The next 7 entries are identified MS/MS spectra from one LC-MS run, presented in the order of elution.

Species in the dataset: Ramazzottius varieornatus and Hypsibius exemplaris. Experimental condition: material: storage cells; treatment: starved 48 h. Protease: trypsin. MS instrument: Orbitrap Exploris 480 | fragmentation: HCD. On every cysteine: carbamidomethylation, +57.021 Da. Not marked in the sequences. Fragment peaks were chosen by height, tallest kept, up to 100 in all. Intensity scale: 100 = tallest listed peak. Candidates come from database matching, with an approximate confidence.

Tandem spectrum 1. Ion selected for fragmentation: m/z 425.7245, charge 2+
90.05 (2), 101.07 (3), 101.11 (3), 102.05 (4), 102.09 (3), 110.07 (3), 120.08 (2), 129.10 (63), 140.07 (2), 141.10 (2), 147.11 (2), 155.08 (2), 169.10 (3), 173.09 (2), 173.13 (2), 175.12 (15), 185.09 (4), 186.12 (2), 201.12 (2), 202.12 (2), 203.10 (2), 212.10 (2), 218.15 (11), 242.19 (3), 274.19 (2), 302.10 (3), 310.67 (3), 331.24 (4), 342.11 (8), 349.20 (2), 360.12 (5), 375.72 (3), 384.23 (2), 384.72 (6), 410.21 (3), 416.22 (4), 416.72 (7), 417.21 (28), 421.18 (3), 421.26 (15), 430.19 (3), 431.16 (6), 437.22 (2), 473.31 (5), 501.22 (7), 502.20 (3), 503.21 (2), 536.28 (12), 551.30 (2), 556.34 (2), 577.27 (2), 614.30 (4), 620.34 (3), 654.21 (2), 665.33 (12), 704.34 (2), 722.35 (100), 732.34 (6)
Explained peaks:
  175.12 y1+ +R
  274.19 y2+ +V
  421.26 y3+ +F
  536.28 y4+ +D
  665.33 y5+ +E
  722.35 y6+ +G
  186.12 b2+ +KG
  430.19 b4+ +ED
  577.27 b5+ +F
  704.34 y6-H2O+
  169.10 b2-NH3+
  101.11 a1+
  416.72 prec-H2O++
  417.21 prec-NH3++
  302.10 int. GED
  102.05 immonium E
  120.08 immonium F
Leading candidate: KGEDFVR
Probability correct: 99%
Molecular formula: C37H59N11O12; Mass error: -0.0 ppm; Explained intensity: 52%

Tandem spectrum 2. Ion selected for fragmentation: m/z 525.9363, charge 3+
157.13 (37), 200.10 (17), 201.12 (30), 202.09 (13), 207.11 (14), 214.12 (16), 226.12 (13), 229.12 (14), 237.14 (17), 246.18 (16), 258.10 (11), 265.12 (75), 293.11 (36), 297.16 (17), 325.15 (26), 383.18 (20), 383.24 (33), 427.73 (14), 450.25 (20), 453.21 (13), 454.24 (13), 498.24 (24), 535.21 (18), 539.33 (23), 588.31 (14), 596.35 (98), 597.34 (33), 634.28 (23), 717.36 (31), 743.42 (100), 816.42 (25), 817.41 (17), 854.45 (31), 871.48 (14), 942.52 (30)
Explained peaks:
  246.18 y2+ +VK
  383.24 y3+ +H
  539.33 y5+ +GV
  596.35 y6+ +G
  743.42 y7+ +F
  871.48 y8+ +Q
  942.52 y9+ +A
  293.11 b2+ +YE
  535.21 b5+ +QGG
  634.28 b6+ +V
  854.45 y8-NH3+
  427.73 y8-NH3++
  265.12 a2+
  200.10 int. AQ
  214.12 int. GGV
  237.14 int. VH
Leading candidate: YEQGGVAQFGGVHVK
Probability correct: 99%
Molecular formula: C71H106N20O21; Mass error: +1.9 ppm; Explained intensity: 59%

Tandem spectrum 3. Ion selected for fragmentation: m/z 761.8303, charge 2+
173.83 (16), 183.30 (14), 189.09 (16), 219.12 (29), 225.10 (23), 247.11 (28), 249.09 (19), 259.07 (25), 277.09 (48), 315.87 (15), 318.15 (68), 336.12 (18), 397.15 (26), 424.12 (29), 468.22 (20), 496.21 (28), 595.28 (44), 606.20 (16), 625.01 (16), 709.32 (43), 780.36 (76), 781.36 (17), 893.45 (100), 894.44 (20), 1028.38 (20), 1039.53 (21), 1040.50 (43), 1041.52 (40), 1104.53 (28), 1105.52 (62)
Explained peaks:
  225.10 b2+ +HS
  397.15 b4+ +GD
  496.21 b5+ +V
  595.28 b6+ +V
  709.32 b7+ +N
  780.36 b8+ +A
  893.45 b9+ +I
  1040.50 b10+ +M[Oxidation]
  189.09 y2-H2O+
  336.12 y3-H2O+
  1105.52 b11-CH4SO+
  468.22 a5+
  259.07 int. M[Oxidation]E-H2O
  277.09 int. M[Oxidation]E
  424.12 int. M[Oxidation]EM[Oxidation]
Leading candidate: HSGDVVNAIM[Oxidation]EM[Oxidation]TS
Probability correct: 99%
Molecular formula: C60H99N17O25S2; Mass error: +1.4 ppm; Explained intensity: 62%

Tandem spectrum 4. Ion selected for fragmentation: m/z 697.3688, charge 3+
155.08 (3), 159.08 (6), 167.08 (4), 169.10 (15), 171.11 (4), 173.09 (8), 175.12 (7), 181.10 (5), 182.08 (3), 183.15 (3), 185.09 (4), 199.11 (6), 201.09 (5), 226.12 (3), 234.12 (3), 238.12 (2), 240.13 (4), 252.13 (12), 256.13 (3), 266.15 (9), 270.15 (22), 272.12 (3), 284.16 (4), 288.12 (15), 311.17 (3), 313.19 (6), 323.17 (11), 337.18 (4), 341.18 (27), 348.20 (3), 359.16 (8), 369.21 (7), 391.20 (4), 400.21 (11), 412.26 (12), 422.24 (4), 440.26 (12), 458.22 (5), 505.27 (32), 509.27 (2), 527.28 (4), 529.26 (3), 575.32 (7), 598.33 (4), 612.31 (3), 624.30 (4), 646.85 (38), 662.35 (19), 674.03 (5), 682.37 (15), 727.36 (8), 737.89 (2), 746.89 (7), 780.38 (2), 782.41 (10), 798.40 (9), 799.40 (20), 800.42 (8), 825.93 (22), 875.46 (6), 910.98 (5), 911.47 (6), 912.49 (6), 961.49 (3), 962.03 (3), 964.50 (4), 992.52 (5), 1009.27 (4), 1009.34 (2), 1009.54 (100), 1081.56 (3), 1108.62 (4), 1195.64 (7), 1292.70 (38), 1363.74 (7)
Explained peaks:
  175.12 y1+ +R
  575.32 y5+
  662.35 y6+ +S
  799.40 y7+ +H
  400.21 y7++
  912.49 y8+ +L
  1009.54 y9+ +P
  505.27 y9++
  1108.62 y10+ +V
  1195.64 y11+ +S
  1292.70 y12+ +P
  646.85 y12++
  1363.74 y13+ +A
  682.37 y13++
  746.89 y14++ +E
  782.41 y15++ +A
  825.93 y16++ +S
  875.46 y17++ +V
  910.98 y18++ +A
  961.49 y19++ +T
  169.10 b2+ +AP
  270.15 b3+ +T
  341.18 b4+ +A
  440.26 b5+ +V
  527.28 b6+ +S
  598.33 b7+ +A
  727.36 b8+ +E
  798.40 b9+ +A
  1081.56 b12+ +PSV
  391.20 y7-H2O++
  992.52 y9-NH3+
  737.89 y14-H2O++
  252.13 b3-H2O+
  323.17 b4-H2O+
  422.24 b5-H2O+
  509.27 b6-H2O+
  780.38 b9-H2O+
  313.19 a4+
  412.26 a5+
  155.08 int. TA-H2O
  159.08 int. SA
  167.08 int. PS-H2O
  171.11 int. AV
  173.09 int. TA
  181.10 int. PT-H2O
  185.09 int. PS
  199.11 int. PT
  201.09 int. AE
  238.12 int. APS-H2O
  256.13 int. APS
  266.15 int. PSV-H2O
  272.12 int. AEA
  284.16 int. PSV
  288.12 int. SAE
  348.20 int. PLH
  359.16 int. SAEA
  369.21 int. PTAV
  911.47 y18++ isotope
Leading candidate: APTAVSAEAPSVPLHSGTLER
Probability correct: 99%
Molecular formula: C90H148N26O31; Mass error: +2.0 ppm; Explained intensity: 91%

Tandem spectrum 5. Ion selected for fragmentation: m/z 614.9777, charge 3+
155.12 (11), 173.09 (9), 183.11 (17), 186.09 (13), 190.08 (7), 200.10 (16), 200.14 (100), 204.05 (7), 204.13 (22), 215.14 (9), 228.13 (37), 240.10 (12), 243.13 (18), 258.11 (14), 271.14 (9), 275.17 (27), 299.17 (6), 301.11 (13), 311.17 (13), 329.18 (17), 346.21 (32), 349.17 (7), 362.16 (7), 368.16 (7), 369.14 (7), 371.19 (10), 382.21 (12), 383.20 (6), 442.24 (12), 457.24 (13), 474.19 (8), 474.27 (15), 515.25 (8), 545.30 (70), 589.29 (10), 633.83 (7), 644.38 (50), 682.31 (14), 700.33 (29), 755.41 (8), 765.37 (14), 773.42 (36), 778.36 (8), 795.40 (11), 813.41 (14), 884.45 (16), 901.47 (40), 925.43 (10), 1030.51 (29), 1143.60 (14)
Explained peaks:
  204.13 y2+ +GK
  275.17 y3+ +A
  346.21 y4+ +A
  474.27 y5+ +Q
  545.30 y6+ +A
  644.38 y7+ +V
  773.42 y8+ +E
  901.47 y9+ +Q
  1030.51 y10+ +E
  1143.60 y11+ +L
  228.13 b2+ +NL
  329.18 b3+ +T
  515.25 b5+ +AD
  700.33 b7+ +GQ
  813.41 b8+ +L
  457.24 y5-NH3+
  755.41 y8-H2O+
  884.45 y9-NH3+
  442.24 y9-H2O++
  311.17 b3-H2O+
  382.21 b4-H2O+
  383.20 b4-NH3+
  682.31 b7-H2O+
  795.40 b8-H2O+
  925.43 b9-NH3+
  200.14 a2+
  173.09 int. TA
  186.09 int. GQ
  200.10 int. AQ
  215.14 int. LT
  240.10 int. EQ-H2O
  243.13 int. LE
  258.11 int. EQ
  271.14 int. AQA
  299.17 int. GQL
  301.11 int. DGQ
  371.19 int. QLE
Leading candidate: NLTADGQLEQEVAQAAGK
Probability correct: 99%
Molecular formula: C76H127N23O30; Mass error: -0.4 ppm; Explained intensity: 87%

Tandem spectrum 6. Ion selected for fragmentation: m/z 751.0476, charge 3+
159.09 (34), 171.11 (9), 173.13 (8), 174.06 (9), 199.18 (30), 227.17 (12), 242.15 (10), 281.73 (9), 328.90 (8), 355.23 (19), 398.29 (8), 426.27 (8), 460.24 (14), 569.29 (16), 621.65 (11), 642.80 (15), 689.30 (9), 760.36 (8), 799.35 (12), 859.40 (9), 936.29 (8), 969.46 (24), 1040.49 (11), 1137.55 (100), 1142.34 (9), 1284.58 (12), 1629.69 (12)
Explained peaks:
  799.35 y6+
  969.46 y8+ +GL
  1040.49 y9+ +A
  1137.55 y10+ +P
  569.29 y10++
  1284.58 y11+ +M[Oxidation]
  642.80 y11++
  227.17 b2+ +LL
  355.23 b3+ +Q
  426.27 b4+ +A
  199.18 a2+
  171.11 int. GL
Leading candidate: LLQALEADIM[Oxidation]PAGLEEQEHK
Probability correct: 90%
Molecular formula: C97H159N25O34S; Mass error: +0.3 ppm; Explained intensity: 62%

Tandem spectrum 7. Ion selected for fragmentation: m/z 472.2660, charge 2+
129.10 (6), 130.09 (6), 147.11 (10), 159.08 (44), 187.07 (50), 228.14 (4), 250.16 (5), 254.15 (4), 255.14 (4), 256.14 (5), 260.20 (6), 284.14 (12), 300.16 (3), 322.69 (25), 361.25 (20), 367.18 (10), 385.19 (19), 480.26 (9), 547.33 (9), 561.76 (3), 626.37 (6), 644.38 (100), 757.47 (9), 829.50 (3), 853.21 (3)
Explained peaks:
  147.11 y1+ +K
  260.20 y2+ +L
  361.25 y3+ +T
  547.33 y4+ +W
  644.38 y5+ +P
  322.69 y5++
  757.47 y6+ +L
  187.07 b2+ +DA
  300.16 b3+ +L
  129.10 y1-H2O+
  130.09 y1-NH3+
  626.37 y5-H2O+
  159.08 a2+
  256.14 int. PW-CO
  284.14 int. PW
  367.18 int. PWT-H2O
  385.19 int. PWT
Leading candidate: DALPWTLK
Probability correct: 99%
Molecular formula: C45H70N10O12; Mass error: -0.0 ppm; Explained intensity: 91%